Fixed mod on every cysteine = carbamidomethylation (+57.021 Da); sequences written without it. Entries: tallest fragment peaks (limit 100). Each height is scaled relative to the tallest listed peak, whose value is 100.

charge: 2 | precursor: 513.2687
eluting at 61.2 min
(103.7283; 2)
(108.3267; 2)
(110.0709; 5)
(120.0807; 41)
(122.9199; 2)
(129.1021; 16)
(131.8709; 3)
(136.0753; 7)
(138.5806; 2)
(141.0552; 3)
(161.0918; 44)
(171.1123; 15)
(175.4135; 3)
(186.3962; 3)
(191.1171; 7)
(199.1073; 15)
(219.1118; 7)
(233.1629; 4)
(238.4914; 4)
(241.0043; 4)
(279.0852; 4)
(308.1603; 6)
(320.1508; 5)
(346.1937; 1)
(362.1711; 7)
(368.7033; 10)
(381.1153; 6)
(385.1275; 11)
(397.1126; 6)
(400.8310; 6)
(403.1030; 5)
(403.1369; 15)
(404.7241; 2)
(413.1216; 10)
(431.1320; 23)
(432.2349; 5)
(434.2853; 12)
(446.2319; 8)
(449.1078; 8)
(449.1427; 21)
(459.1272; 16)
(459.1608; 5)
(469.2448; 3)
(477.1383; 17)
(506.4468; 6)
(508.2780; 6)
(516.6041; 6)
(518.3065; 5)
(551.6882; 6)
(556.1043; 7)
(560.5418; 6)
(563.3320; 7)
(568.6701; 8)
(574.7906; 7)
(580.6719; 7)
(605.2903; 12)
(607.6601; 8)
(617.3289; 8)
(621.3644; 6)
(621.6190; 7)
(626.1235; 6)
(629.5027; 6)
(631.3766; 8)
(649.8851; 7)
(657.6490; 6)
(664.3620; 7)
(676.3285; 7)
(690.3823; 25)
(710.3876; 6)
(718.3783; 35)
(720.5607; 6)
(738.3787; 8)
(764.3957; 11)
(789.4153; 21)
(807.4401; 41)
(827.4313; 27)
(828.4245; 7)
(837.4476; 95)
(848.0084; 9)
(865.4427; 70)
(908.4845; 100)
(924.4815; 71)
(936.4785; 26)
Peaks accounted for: 161.09 -> y2 +AA | 308.16 -> y3 +F | 664.36 -> y6 +KDI | 827.43 -> y7 +Y | 924.48 -> y8 +P | 199.11 -> b2 +TP | 362.17 -> b3 +Y | 605.29 -> b5 +KD | 718.38 -> b6 +I | 865.44 -> b7 +F | 936.48 -> b8 +A | 171.11 -> a2 | 690.38 -> a6 | 837.45 -> a7 | 908.48 -> a8 | 617.33 -> internal PYKDI | 764.40 -> internal PYKDIF | 120.08 -> Imm-F | 136.08 -> Imm-Y
Sequence: TPYKDIFAA [secure, 99%]
Monoisotopic mass: 1024.5229 Da
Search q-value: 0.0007
Protein: Cytochrome c oxidase assembly protein COX18, mitochondrial (COX18, Q8N8Q8)
Neutral mass: 1024.523 Da

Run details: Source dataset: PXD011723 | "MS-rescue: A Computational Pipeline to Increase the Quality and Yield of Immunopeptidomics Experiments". Sample source (organism): Homo sapiens. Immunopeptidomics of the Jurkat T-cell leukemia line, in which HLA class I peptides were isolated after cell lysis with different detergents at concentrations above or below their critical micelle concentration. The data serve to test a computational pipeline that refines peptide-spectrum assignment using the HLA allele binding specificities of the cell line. No enzymatic digestion preceded the measurement of these peptides. Analysis was carried out on Orbitrap Fusion Lumos.